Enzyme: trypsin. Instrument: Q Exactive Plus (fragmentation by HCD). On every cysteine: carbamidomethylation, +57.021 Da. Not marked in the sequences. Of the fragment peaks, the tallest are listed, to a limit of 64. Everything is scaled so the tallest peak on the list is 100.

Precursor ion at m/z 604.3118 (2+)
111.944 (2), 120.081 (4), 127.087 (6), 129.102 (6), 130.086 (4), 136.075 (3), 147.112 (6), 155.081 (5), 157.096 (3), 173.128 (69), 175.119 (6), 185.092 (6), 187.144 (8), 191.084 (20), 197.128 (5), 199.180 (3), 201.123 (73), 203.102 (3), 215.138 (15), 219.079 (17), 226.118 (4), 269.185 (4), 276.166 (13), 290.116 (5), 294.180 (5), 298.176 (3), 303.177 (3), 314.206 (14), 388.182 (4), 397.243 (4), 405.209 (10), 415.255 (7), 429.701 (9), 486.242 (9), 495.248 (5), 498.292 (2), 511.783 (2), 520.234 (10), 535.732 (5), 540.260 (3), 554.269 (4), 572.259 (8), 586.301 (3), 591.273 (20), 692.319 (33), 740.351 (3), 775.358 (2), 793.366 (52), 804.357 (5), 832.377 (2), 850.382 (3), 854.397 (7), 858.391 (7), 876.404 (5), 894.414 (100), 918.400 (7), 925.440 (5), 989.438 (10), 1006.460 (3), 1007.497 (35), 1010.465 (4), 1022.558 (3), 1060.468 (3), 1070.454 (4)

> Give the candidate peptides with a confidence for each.
SLITTTADETR, 0.99

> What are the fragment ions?
894.414,y8+
201.123,b2+
173.128,a2+
793.366,y7+
1007.497,y9+
692.319,y6+
591.273,y5+
215.138,int IT
314.206,b3+
276.166,y2+
405.209,y3+
520.234,y4+
187.144,int IT-CO
415.255,b4+
185.092,int TT-H2O
175.119,y1+
197.128,int IT-H2O
495.248,y9-H2O++
876.404,y8-H2O+
397.243,b4-H2O+
388.182,y3-NH3+
203.102,int TT
775.358,y7-H2O+
498.292,b5-H2O+

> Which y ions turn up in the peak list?
y1, y2, y3, y4, y5, y6, y7, y8 and y9.

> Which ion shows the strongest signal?
The peak at m/z 894.414 comes from y8+, that is, the last 8 residues (TTTADETR), charge 1+.

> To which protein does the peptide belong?
Phosphoacetylglucosamine mutase (AXG93_3016s1350, A0A176WDF6), residues 594 to 604 (not unique: other genes encoding it, 1).